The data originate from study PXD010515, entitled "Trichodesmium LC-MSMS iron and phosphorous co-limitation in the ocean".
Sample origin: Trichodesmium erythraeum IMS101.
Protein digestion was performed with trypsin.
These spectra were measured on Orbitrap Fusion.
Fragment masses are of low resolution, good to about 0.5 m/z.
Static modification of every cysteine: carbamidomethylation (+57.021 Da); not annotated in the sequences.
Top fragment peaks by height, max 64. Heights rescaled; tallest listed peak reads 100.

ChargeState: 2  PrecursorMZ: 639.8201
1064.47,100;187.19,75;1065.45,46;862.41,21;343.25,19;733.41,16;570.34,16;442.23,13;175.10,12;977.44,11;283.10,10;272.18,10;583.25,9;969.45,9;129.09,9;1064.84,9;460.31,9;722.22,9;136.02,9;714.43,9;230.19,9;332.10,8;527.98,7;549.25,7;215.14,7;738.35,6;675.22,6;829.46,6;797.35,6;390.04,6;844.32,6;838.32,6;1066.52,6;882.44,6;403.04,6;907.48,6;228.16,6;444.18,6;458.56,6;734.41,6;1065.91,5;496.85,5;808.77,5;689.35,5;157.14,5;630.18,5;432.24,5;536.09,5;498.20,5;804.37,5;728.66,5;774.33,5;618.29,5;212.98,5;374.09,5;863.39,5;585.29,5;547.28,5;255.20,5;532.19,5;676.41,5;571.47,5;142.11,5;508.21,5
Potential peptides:
#1 TISDEYQVAPR (confidence 99%)
Mods: none | Molecular formula: C55H87N15O20 | Monoisotopic mass: 1277.6252 Da | Precursor error: +0.4 ppm | Share of listed intensity explained: 50% | Bond coverage: 9 of 10 | Protein: Peptidase S8 and S53, subtilisin, kexin, sedolisin (Tery_2196, Q112Z9) | Species: Trichodesmium erythraeum | Measured neutral mass: 1277.626 Da
Ion assignments: 136.02 [Y immonium], 157.14 [y1-18], 175.10 [y1], 187.19 [a2], 215.14 [b2], 255.20 [y2-17], 272.18 [y2], 343.25 [y3], 442.23 [y4], 570.34 [y5], 571.47 [y5+i], 733.41 [y6], 734.41 [y6+i], 862.41 [y7], 863.39 [y7+i], 977.44 [y8], 1064.47 [y9]